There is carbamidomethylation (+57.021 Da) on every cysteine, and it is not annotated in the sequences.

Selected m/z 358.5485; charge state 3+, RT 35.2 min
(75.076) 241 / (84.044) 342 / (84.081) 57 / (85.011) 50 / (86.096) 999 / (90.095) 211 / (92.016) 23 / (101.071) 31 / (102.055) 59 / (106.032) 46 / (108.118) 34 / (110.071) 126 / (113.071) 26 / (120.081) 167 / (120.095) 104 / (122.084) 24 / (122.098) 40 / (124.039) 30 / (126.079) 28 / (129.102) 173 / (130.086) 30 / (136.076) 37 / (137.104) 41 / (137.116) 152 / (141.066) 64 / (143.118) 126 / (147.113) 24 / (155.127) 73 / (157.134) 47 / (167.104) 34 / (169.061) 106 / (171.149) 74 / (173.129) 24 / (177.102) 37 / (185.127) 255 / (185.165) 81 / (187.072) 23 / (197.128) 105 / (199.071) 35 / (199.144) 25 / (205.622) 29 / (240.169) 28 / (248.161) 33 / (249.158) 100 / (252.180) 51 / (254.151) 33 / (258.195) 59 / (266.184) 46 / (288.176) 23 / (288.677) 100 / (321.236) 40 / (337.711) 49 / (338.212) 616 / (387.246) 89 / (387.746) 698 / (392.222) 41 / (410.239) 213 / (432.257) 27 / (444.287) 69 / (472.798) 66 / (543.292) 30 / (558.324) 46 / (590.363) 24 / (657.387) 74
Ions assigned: [(185.127, "y1 +R[Label:13C(6)15N(4)]"), (410.239, "y3 +PQ"), (205.622, "y3++"), (288.677, "y4++ +R[Label:13C(6)15N(4)]"), (338.212, "y5++ +V"), (387.746, "y6++ +V"), (444.287, "y7++ +L"), (472.798, "y8++ +G"), (187.072, "b2 +EG"), (169.061, "b2-H2O"), (102.055, "a1"), (171.149, "internal VV-CO"), (199.144, "internal VV"), (266.184, "internal VR[Label:13C(6)15N(4)]"), (84.044, "imm(E-H2O)"), (86.096, "imm(L/I)"), (101.071, "imm(Q)")]
Potential peptides: {"EGLVVR[Label:13C(6)15N(4)]PQR[Label:13C(6)15N(4)]": 0.99}
Formula: C33[13C]12H80N8[15N]8O13
Share of listed intensity explained: 55%
Cleavages seen: 7 of 8
Protein: Small ribosomal subunit protein mS26 (MRPS26, Q9BYN8)
Taxon: Homo sapiens
Residues whose order the peaks leave open: P7-Q8

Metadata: The sample was taken from Homo sapiens. SILAC labelling (light naive, heavy SBP-eIF4A1); streptavidin pulldown from lysates; pulldowns pooled; LC-MS/MS on Q Exactive. Experimental condition: strain: HEK293; material: cells; extract: streptavidin pulldown; silac mix: light naive cells vs heavy SBP-tagged eIF4A1-expressing cells. The protein sample was treated with trypsin for digestion. Data were collected on Q Exactive.